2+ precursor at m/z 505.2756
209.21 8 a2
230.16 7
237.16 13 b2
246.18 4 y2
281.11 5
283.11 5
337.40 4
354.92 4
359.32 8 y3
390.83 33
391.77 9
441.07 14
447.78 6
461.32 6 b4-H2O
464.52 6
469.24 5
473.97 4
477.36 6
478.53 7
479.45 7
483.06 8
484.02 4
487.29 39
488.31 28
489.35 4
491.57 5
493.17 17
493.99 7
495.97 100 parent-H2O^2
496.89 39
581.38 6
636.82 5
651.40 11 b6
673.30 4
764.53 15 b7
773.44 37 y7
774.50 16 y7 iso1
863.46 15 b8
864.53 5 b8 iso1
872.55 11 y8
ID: HVNQGDLVK
Estimated confidence: 0.99
Calculated mass: 1008.5352 Da | Error: +1.4 ppm | Intensity explained: 46% | Backbone bonds with an ion: 5 of 8 | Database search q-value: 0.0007 | Measured neutral mass: 1008.537 Da

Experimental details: The material is from Clostridioides difficile 050-P50-2011. Experimental condition: material: cells (cytoplasmic proteome); genotype: wild type; treatment: low iron; dose: 0.2 µM iron; time: exponential growth phase; medium: Clostridium difficile minimal medium (CDMM). Cleaved with trypsin. Instrument used: LTQ Orbitrap Elite. Fragmentation used: CID. Low-resolution MS/MS; allow 0.5 m/z on fragment masses.